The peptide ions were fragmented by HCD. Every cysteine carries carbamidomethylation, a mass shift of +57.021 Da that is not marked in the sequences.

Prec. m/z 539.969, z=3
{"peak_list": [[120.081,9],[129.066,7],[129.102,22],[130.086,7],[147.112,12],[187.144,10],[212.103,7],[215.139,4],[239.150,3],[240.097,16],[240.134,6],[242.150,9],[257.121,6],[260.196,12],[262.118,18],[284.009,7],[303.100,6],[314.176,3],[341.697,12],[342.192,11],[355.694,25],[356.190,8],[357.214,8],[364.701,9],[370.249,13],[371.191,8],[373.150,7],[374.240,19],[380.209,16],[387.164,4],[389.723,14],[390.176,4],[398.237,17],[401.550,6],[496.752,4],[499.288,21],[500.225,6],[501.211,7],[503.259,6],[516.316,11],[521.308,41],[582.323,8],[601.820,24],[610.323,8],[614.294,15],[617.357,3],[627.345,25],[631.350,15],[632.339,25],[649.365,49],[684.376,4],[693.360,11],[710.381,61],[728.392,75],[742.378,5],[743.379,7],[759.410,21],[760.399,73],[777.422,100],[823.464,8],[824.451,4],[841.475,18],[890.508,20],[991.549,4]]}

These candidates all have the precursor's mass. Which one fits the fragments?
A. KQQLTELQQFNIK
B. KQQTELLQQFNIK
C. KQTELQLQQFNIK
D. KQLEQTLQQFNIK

Candidate D. b and y ions that find a matching peak: 11 for A, 11 for B, 10 for C and 15 for D.

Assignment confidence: 99%
Explained peaks:
y6+ 777.422
b6+ 728.392
y6-NH3+ 760.399
b6-H2O+ 710.381
y5+ 649.365
y4+ 521.308
b5+ 627.345
y5-NH3+ 632.339
b6-H2O++ 355.694
y1-H2O+ 129.102
b4+ 499.288
y7+ 890.508
y3+ 374.240
int(FN) 262.118
b7+ 841.475
b3+ 370.249
y1+ 147.112
y2+ 260.196
int(TL-CO) 187.144
int(QL) 242.150
b6++ 364.701
b7-H2O+ 823.464
y3-NH3+ 357.214
b6-NH3++ 356.190
b5-NH3+ 610.323
int(QLE) 371.191
y1-NH3+ 130.086
b2-NH3+ 240.134
int(QFNI) 503.259
int(QQ) 257.121
b7-NH3+ 824.451
y8+ 991.549
int(QFN) 390.176
int(TL) 215.139
b2-H2O+ 239.150
b5++ 314.176